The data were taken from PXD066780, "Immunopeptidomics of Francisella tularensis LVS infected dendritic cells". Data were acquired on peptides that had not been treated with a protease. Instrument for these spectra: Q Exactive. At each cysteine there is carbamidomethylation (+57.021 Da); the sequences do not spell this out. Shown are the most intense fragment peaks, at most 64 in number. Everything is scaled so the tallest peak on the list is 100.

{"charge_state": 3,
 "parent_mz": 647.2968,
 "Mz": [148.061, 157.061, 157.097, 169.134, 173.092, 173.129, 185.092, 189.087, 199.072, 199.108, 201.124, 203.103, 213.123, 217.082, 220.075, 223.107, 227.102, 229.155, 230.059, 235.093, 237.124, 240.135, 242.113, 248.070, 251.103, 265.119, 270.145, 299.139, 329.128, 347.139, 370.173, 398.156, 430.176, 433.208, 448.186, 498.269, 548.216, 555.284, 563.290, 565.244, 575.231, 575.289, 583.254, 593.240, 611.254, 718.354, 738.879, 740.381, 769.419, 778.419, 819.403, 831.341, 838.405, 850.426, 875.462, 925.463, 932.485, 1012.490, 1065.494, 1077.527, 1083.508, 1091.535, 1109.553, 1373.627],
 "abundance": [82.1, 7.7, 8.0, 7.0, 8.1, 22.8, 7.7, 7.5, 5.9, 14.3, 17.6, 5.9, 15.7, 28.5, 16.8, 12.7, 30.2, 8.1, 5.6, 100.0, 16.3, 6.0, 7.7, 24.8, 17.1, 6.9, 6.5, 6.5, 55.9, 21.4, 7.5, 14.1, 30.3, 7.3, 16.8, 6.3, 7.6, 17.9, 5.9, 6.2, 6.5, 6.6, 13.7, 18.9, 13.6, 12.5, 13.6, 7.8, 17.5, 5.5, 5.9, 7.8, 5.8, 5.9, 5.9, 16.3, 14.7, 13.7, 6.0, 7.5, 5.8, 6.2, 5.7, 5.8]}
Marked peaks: 235.093 (y2+); 148.061 (y1+); 329.128 (b3-H2O+); 430.176 (b4-H2O+); 217.082 (y2-H2O+); 248.070 (b2+); 173.129 (int. VT-CO); 347.139 (b3+); 593.240 (b5-H2O+); 555.284 (y10++); 201.124 (int. VT); 251.103 (int. YS); 448.186 (b4+); 220.075 (a2+); 237.124 (int. TY-CO); 925.463 (y8+); 398.156 (y3+); 583.254 (a5+); 1012.490 (y9+); 611.254 (b5+); 223.107 (int. YS-CO); 157.097 (int. PS-CO); 831.341 (b7+); 740.381 (y6+); 242.113 (int. GPS); 185.092 (int. PS); 370.173 (int. PSGQ); 265.119 (int. TY); 498.269 (int. PSGQK); 1091.535 (y10-H2O+); 850.426 (y7-H2O+); 838.405 (y15-NH3++); 1109.553 (y10+); 230.059 (b2-H2O+)
Suggested sequence: CSVTYYGPSGQKTIYSE 99%
Modified residues: only the fixed ones
Formula: C85H126N20O30S
Monoisotopic mass: 1938.8669 Da
Share of listed intensity explained: 71%
Cleavages seen: 11 of 16
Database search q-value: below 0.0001
Protein match: CD166 antigen (Alcam, Q61490)
Observed mass: 1938.869 Da